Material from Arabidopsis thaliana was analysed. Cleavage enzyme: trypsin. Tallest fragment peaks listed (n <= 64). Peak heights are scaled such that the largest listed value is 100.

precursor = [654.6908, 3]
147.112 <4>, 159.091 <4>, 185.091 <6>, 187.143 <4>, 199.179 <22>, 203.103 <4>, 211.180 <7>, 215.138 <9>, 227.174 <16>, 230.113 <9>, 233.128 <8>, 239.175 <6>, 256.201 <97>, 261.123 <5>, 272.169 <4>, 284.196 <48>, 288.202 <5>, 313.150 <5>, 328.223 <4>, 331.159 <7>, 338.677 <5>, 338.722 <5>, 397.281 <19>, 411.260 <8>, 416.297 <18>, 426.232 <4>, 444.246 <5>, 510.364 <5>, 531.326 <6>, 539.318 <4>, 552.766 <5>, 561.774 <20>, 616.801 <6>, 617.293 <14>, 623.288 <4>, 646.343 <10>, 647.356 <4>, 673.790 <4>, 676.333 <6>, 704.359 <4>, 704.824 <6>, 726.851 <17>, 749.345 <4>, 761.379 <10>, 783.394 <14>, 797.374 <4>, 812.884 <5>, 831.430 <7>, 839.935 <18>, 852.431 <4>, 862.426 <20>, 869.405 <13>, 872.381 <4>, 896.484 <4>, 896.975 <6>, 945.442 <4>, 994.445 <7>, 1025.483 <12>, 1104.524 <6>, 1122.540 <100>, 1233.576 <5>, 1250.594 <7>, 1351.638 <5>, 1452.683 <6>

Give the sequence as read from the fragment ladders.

Precursor (3+) at m/z 654.6908: neutral mass 1961.051 Da.

y series, C-terminal end first, starting from the mass of water plus a proton (19.018):
y1 147.112: +128.094 = K
y3 416.297: +269.185 = a gap (could be L/I + R, in either order)
y4 531.326: +115.029 = D
y6 761.379: +230.053 = possibly D + D
y7 862.426: +101.047 = T
y8 1025.483: +163.057 = Y
y9 1122.540: +97.057 = P
y10 1250.594: +128.054 = Q
y11 1351.638: +101.044 = T
y12 1452.683: +101.045 = T
From the final y ion to the full peptide (MH+): 509.37 = a gap, not read here

Start at 1.007 (a proton) and follow the b series from the N-terminus:
b(n) 284.196: +283.189 = a gap, not read here
b(n) 397.281: +113.085 = L/I
b(n) 510.364: +113.083 = L/I

What the steps support is (283.189 Da)LLTTQPYT(230.053 Da)D(269.185 Da)K; they leave the rest open. L is written for L/I.

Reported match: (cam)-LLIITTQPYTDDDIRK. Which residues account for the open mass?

283.189 Da is (cam)-LL, whose residues add up to 283.190.
230.053 Da is DD, whose residues add up to 230.054.
269.185 Da is IR, whose residues add up to 269.185.
Calculated mass 1961.047 Da; observed 1961.051 Da.

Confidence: 0.85
Fragment matches: 1122.540 -> y9 | 256.201 -> a2 | 284.196 -> b2 | 199.179 -> int LI-CO | 561.774 -> y9^2 | 862.426 -> y7 | 397.281 -> b3 | 416.297 -> y3 | 839.935 -> y14^2 | 726.851 -> y12^2 | 227.174 -> int LI | 617.293 -> y10-NH3^2 | 783.394 -> y13^2 | 1025.483 -> y8 | 761.379 -> y6 | 215.138 -> int IT | 230.113 -> int TQ | 233.128 -> int PY-CO | 831.430 -> y14-NH3^2 | 331.159 -> int TTQ | 1250.594 -> y10 | 1104.524 -> y9-H2O | 185.091 -> int TT-H2O | 1452.683 -> y12 | 616.801 -> y10-H2O^2 | 531.326 -> y4 | 676.333 -> y11^2 | 1233.576 -> y10-NH3 | 313.150 -> int TTQ-H2O | 510.364 -> b4 | 444.246 -> int ITTQ | 1351.638 -> y11 | 261.123 -> int PY | 552.766 -> y9-H2O^2 | 896.484 -> y15^2 | 328.223 -> int IIT | 147.112 -> y1 | 203.103 -> int TT | 187.143 -> int IT-CO